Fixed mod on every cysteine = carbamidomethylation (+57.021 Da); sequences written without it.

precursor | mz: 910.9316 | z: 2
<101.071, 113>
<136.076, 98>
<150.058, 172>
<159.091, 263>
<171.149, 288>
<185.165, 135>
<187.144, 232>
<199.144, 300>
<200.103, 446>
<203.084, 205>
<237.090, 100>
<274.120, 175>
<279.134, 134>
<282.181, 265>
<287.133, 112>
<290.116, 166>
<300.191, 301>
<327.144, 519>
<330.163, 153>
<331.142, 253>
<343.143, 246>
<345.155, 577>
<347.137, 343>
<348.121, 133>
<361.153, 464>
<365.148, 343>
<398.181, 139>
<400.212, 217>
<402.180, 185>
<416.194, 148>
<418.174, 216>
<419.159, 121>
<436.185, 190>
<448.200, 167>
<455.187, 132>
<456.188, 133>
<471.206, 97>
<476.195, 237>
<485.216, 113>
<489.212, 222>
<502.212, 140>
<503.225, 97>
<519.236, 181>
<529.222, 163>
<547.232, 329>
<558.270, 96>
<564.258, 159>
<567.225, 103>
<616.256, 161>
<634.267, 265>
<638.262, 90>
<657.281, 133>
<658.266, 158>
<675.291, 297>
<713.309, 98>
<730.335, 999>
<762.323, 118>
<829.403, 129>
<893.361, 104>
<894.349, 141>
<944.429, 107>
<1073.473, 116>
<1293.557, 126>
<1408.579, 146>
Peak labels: {"101.071": "immonium Q", "136.076": "immonium Y", "171.149": "a2", "199.144": "b2", "282.181": "b3-H2O", "300.191": "b3", "330.163": "int TID", "455.187": "int PQND", "616.256": "y5-NH3", "713.309": "y6-NH3", "730.335": "y6", "829.403": "y7", "944.429": "y8", "1073.473": "y9", "1293.557": "y11", "1408.579": "y12"}
Match: VVTIDGYEDVPQNDEK
P(correct): 0.99
Chemical formula: C78H121N19O31
Calculated mass: 1819.8476 Da
Error: +0.6 ppm
Intensity explained: 27%
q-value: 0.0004

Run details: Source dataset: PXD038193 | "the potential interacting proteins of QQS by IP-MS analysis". In terms of species, the sample is from Arabidopsis thaliana. The study looks for proteins that interact with QQS in Arabidopsis anthers at flower stages 12-15. Anthers from plants overexpressing tagged QQS (35S:QQS-Flag or 35S:QQS-GFP) and from wild type were immunoprecipitated with anti-FLAG or anti-GFP and analysed by MS. Wild type serves as the background control for each tag. Experimental condition: material: anthers; time: flower stage 12-15; genotype: wild type; extract: anti-FLAG immunoprecipitation. The proteins were cleaved with trypsin. Fragmentation was carried out by HCD, with LTQ as the instrument.